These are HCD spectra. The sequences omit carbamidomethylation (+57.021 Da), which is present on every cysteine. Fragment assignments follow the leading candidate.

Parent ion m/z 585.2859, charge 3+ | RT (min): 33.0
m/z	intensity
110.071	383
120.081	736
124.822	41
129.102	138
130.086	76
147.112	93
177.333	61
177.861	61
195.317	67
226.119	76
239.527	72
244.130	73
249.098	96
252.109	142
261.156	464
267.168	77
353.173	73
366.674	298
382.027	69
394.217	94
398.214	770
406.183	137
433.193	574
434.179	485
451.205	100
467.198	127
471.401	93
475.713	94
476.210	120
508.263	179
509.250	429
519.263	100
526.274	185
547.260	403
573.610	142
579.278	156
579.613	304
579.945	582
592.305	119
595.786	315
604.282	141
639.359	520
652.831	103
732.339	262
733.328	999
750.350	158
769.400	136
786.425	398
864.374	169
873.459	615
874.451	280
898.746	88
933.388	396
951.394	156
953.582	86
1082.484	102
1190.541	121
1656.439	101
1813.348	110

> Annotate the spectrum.
110.071 (Imm-H), 120.081 (Imm-F), 129.102 (y1-H2O+), 130.086 (y1-NH3+), 147.112 (y1+), 244.130 (y2-NH3+), 252.109 (int. HN), 261.156 (y2+), 366.674 (b7-H2O++), 398.214 (y3+), 433.193 (b4-H2O+), 434.179 (b4-NH3+), 451.205 (b4+), 475.713 (b9-H2O++), 476.210 (b9-NH3++), 508.263 (y4-H2O+), 509.250 (y4-NH3+), 526.274 (y4+), 547.260 (b5-NH3+), 579.278 (p-H2O+++), 579.613 (p-NH3+++), 579.945 (p-NH3+++ iso1), 595.786 (y10++), 604.282 (b6-NH3+), 639.359 (y5+), 732.339 (b7-H2O+), 733.328 (b7-NH3+), 750.350 (b7+), 769.400 (y6-NH3+), 786.425 (y6+), 864.374 (b8-NH3+), 873.459 (y7+), 951.394 (b9-NH3+)

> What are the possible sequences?
QGQHIGEMSFLQHNK
Assignment confidence: 99%
Other possibilities: none

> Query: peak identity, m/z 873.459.
m/z 873.459 is due to y7+, that is, the last 7 residues (SFLQHNK), charge 1+.

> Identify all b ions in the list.
b4 and b7.

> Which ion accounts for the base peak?
m/z 733.328 = b7-NH3+; the first 7 residues (QGQHIGE), charge 1+ after loss of ammonia.